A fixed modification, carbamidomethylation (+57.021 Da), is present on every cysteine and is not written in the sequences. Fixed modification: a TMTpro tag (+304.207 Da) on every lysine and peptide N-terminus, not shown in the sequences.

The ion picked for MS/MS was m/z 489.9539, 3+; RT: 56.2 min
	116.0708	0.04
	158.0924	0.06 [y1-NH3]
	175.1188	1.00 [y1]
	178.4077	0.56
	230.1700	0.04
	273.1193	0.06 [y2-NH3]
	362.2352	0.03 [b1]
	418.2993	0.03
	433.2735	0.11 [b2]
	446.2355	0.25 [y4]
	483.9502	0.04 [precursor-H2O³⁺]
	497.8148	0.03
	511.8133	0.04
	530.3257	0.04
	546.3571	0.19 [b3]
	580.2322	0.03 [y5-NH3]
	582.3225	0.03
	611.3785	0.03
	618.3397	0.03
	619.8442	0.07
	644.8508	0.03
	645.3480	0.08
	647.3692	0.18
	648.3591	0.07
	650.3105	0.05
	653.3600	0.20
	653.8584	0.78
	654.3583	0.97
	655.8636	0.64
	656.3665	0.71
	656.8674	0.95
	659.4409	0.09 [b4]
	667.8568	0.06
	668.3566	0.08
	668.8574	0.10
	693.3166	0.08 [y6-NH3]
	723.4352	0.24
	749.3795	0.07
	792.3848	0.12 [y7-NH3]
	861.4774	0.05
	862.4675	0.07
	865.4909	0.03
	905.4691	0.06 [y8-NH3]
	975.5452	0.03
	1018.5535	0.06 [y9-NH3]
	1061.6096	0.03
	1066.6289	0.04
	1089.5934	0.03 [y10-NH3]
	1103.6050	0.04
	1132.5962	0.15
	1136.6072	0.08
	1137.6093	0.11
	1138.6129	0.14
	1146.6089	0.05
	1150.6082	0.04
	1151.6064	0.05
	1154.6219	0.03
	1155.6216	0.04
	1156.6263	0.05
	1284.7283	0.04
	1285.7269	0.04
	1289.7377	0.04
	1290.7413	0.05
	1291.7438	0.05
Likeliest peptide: GALIVLEGVDR + a sodium ion in place of a proton (+21.982 Da) (site open) [90%]
Protein match: Thymidylate kinase (DTYMK, P23919)
Observed mass: 1466.840 Da

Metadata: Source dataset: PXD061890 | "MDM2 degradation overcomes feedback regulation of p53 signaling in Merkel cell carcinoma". This sample is of Homo sapiens origin. Peptides were produced with trypsin as the protease. Tandem mass spectra were obtained on Orbitrap Fusion Lumos by means of HCD fragmentation.